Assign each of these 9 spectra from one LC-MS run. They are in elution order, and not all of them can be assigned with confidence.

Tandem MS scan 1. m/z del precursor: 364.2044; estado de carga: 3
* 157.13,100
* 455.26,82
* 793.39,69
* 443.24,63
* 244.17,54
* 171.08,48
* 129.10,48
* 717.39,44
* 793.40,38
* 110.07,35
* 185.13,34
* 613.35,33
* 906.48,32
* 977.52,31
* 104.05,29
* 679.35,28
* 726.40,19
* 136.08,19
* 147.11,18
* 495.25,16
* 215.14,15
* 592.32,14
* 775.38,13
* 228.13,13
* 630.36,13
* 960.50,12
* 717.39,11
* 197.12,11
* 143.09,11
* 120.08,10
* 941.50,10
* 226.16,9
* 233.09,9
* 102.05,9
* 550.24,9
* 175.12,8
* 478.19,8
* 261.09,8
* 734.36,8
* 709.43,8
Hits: {"LALNSHPNPK": "99%"}
Ions assigned:
110.07  imm(H)
129.10  y1-H2O
147.11  y1
157.13  a2
185.13  b2
228.13  y4²⁺
244.17  y2
455.26  y4
592.32  y5
679.35  y6
775.38  y7-H2O
793.39  y7
906.48  y8
960.50  y9-NH3
977.52  y9

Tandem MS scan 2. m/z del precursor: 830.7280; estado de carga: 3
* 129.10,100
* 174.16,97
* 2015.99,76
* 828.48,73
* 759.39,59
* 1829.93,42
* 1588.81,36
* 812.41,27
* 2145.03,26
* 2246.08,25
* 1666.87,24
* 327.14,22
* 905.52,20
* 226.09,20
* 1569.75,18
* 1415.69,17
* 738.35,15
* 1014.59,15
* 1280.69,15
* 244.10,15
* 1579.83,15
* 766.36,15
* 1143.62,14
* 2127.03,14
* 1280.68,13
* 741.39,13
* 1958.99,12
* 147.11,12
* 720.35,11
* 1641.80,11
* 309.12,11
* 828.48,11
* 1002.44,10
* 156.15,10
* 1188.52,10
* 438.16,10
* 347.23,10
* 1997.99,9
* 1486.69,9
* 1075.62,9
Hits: {"ENTEGEYSGLEHESVPGVVESLK with an M+1 precursor": "99%"}
Ions assigned:
129.10  y1-H2O
147.11  y1
347.23  y3
828.48  y8
1143.62  y11
1280.68  y12
1579.83  y15
1666.87  y16
1829.93  y17
1958.99  y18
1997.99  y19-H2O
2015.99  y19
2127.03  y20-H2O
2145.03  y20
2246.08  y21

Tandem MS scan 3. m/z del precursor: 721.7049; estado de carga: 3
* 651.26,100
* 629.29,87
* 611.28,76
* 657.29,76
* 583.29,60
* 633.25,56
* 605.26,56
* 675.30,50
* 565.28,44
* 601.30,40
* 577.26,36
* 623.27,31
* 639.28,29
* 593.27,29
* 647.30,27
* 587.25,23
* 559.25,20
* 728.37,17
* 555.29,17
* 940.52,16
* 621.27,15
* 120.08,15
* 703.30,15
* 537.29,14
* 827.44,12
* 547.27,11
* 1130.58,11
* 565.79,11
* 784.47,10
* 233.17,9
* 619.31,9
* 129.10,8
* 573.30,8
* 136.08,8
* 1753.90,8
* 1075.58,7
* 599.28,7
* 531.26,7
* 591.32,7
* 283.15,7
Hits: {"FLM[+15.9949]AN[+0.9840]GELTNILVHTDVTR with an M+2 precursor": "50%", "FLM[+15.9949]ANGELTN[+0.9840]ILVHTDVTR with an M+2 precursor": "30%"}
Ions assigned (top candidate):
120.08  imm(F)
233.17  a2
573.30  y5-H2O
591.32  y5
728.37  y6
827.44  y7
940.52  y8
1753.90  y16

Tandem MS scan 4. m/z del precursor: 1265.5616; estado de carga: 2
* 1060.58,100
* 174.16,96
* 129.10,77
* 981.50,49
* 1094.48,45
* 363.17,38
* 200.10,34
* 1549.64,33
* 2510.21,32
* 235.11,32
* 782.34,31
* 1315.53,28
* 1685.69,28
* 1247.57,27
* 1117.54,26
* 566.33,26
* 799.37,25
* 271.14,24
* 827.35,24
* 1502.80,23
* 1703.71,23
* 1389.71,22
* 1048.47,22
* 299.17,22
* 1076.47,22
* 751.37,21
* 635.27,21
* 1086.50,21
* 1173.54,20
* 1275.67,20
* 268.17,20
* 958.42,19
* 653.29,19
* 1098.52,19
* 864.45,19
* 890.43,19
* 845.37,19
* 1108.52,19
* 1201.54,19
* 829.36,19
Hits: {"FSPYGTFGTM[+15.9949]SGGENPGIVAQYAY": "60%"}
Ions assigned:
235.11  b2
299.17  int VAQ
363.17  int AQY
566.33  int PGIVAQ
635.27  b6-H2O
653.29  b6
782.34  b7-H2O
958.42  b9
981.50  y9
1549.64  b15
1685.69  b17-H2O
1703.71  b17

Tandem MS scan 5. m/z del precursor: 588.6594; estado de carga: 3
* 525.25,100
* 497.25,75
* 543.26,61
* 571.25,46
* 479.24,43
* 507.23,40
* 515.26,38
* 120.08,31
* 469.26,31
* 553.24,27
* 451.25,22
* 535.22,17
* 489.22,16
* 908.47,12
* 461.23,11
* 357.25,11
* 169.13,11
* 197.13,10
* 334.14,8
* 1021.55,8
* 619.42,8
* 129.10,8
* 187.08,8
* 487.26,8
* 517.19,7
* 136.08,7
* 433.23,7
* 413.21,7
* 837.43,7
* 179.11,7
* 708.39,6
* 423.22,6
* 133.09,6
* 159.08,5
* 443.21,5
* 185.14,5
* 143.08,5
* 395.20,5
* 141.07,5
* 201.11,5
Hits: {"GEFVPVLLAETSYPIK with an M+1 precursor": "85%"}
Ions assigned:
120.08  imm(F)
129.10  y1-H2O
136.08  imm(Y)
159.08  a2
334.14  b3
357.25  y3
708.39  y6
837.43  y7
908.47  y8
1021.55  y9

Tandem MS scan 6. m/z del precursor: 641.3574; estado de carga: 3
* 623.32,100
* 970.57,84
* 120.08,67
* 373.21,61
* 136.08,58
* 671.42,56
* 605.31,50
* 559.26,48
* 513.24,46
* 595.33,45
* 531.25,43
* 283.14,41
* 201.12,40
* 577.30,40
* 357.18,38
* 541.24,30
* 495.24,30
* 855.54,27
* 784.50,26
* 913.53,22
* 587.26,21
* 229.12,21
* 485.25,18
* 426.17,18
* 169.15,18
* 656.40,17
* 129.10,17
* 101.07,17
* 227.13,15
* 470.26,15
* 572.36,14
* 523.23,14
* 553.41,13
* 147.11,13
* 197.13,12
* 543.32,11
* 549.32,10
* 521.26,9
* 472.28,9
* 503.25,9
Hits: {"DIQIVGADPVGSILAVPEK with an M+1 precursor": "90%"}
Ions assigned:
101.07  imm(Q)
129.10  y1-H2O
147.11  y1
201.12  a2
229.12  b2
357.18  b3
373.21  y3
470.26  b4
472.28  y4
656.40  y6
913.53  y9

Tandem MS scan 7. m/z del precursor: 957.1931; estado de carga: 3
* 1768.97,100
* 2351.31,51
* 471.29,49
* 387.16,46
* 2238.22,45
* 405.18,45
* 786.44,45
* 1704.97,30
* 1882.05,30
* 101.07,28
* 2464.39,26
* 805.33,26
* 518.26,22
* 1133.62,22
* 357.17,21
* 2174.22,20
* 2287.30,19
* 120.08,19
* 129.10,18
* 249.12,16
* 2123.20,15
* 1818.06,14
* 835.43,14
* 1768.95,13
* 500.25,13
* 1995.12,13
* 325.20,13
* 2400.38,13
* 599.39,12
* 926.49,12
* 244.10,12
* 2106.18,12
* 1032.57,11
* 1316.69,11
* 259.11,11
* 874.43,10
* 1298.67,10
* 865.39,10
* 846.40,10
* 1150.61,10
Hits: {"EFQIIDQLLPNLKDEVM[+15.9949]NIKPVQK with an M+1 precursor": "90%"}
Ions assigned:
101.07  imm(Q)
120.08  imm(F)
249.12  a2
259.11  b2-H2O
357.17  int IDQ
387.16  b3-H2O
405.18  b3
471.29  y4
500.25  b4-H2O
518.26  b4
599.39  y5
874.43  b7
1298.67  y11-H2O
1316.69  y11
1704.97  y15-CH4SO
1768.97  y15
1818.06  y16-CH4SO
1882.05  y16
1995.12  y17
2106.18  y18-NH3
2123.20  y18
2174.22  y19-CH4SO
2238.22  y19
2287.30  y20-CH4SO
2351.31  y20
2400.38  y21-CH4SO
2464.39  y21

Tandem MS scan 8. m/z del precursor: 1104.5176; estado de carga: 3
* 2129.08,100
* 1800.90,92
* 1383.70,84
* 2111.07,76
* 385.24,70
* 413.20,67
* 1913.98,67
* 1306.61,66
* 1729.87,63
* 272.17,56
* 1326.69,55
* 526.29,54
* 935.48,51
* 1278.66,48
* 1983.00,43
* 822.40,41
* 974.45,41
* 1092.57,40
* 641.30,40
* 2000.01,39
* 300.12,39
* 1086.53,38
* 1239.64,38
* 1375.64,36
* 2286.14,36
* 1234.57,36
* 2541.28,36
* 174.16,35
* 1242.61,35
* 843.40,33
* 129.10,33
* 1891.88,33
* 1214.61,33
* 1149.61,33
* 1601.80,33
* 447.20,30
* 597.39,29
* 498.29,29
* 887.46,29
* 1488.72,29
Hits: {"LPSDITTDMLM[+15.9949]AINCEYGSFDNEHLVLPR with an M+1 precursor": "70%", "LPSDITTDMLM[+15.9949]AIN[+0.9840]CEYGSFDNEHLVLPR": "10%", "LPSDITTDM[+15.9949]LMAINCEYGSFDNEHLVLPR with an M+1 precursor": "5%"}
Ions assigned (top candidate):
272.17  y2
300.12  int PSD
413.20  b4
498.29  a5
526.29  b5
843.40  b8
974.45  b9
1092.57  y9
1234.57  b11
1239.64  y10
1326.69  y11
1383.70  y12

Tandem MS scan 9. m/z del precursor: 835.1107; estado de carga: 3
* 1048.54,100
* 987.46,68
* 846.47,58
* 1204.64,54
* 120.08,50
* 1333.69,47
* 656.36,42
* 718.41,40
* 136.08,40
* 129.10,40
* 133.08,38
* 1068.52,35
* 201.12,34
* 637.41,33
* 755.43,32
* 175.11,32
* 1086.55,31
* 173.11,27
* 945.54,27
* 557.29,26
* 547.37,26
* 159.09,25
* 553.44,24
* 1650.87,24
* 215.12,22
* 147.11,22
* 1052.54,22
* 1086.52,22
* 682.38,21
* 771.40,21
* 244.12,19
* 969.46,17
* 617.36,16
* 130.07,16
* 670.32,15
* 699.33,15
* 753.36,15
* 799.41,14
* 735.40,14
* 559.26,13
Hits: {"VTDGALVVVDTVEGVCVQTETVLR with an M+1 precursor": "90%"}
Ions assigned:
557.29  b6
617.36  y5
656.36  b7
718.41  y6
755.43  b8
846.47  y7
945.54  y8
1048.54  y9
1204.64  y11
1333.69  y12

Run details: Peptides were generated by digestion with trypsin.